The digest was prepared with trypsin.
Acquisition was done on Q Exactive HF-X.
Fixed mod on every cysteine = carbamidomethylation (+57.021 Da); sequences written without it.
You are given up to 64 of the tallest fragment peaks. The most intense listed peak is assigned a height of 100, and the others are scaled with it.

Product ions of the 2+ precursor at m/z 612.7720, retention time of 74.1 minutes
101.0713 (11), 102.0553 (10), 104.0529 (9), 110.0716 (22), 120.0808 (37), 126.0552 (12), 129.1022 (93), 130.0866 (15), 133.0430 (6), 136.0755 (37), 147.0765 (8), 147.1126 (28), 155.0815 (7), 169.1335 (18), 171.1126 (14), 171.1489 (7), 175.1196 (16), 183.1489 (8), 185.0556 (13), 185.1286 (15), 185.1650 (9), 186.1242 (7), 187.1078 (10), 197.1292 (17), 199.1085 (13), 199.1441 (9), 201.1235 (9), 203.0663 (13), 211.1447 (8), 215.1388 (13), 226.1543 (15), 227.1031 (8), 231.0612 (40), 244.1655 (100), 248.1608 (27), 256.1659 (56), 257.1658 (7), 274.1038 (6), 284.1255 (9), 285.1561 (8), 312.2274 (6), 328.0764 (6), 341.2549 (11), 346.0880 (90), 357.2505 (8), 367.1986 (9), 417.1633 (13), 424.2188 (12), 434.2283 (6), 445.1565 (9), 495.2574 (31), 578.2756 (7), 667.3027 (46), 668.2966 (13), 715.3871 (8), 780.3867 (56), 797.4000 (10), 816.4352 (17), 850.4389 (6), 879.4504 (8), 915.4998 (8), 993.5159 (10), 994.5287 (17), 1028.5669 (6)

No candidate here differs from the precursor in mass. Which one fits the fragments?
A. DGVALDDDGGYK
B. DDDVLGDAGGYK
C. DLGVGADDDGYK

B. Matched b and y ions by option: 3 for A, 10 for B and 2 for C.

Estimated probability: 99%
Fragment matches: 129.10 y(1)-H2O, 346.09 b(3), 780.39 y(8), 667.30 y(7), 231.06 b(2), 136.08 imm(Y), 495.26 y(5), 147.11 y(1), 130.09 y(1)-NH3, 417.16 a(4), 203.07 a(2), 424.22 y(4), 367.20 y(3), 445.16 b(4), 879.45 y(9), 328.08 b(3)-H2O